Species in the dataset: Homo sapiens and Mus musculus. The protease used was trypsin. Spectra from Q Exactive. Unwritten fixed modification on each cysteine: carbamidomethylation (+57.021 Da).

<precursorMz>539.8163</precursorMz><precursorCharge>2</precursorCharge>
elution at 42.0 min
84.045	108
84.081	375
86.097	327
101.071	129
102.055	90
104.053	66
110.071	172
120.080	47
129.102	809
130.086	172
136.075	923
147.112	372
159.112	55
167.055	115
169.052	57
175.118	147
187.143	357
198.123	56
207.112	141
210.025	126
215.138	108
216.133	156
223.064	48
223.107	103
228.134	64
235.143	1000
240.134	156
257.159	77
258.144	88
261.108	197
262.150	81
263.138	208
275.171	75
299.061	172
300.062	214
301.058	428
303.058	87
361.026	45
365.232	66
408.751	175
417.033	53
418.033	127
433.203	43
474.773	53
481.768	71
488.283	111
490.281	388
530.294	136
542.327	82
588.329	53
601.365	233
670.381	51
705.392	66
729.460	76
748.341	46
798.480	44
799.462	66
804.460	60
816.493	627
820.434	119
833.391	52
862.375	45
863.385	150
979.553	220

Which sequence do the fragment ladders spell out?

Neutral precursor mass: 1077.618 Da, from m/z 539.8163 at charge 2+.

Starting from water plus a proton (19.018), the y series reads from the C-terminus:
y1 147.112: +128.094 = K
y2 275.171: +128.059 = Q
y4 488.283: +213.112 = a gap that could be G + R, or N + V
y5 601.365: +113.082 = L/I
y6 729.460: +128.095 = K
y7 816.493: +87.033 = S
y8 979.553: +163.060 = Y
The last y ion falls 99.07 short of MH+, which corresponds to V

From a start of one proton (1.007), the b ions read from the N-terminal end:
b2 263.138: +262.131 = a gap that could be V + Y
b 705.392: +442.254 = a gap, left open
b 804.460: +99.068 = V
Last b -> MH+ - H2O (whole peptide): 256.15 = a gap that could be K + Q

Given the precursor mass, the b ion at 705.392 and the y ion at 488.283 break bonds that are 114.04 apart: N

VYSKLNVQK, calculated mass 1077.618 Da, is the peptide that was matched. The steps do not tell L from I, so the letters chosen there are not shown by the ladders.

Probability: 0.99
Annotation: 84.045 -> imm. Q-NH3 | 84.081 -> imm. K-NH3 | 86.097 -> imm. L/I | 101.071 -> imm. Q | 129.102 -> y1-H2O | 130.086 -> y1-NH3 | 136.075 -> imm. Y | 147.112 -> y1 | 198.123 -> internal SK-H2O | 216.133 -> internal SK | 228.134 -> internal LN | 235.143 -> a2 | 257.159 -> y2-H2O | 258.144 -> y2-NH3 | 263.138 -> b2 | 275.171 -> y2 | 365.232 -> y6^2 | 408.751 -> y7^2 | 481.768 -> y8-NH3^2 | 488.283 -> y4 | 490.281 -> y8^2 | 601.365 -> y5 | 705.392 -> b6 | 729.460 -> y6 | 798.480 -> y7-H2O | 799.462 -> y7-NH3 | 804.460 -> b7 | 816.493 -> y7 | 979.553 -> y8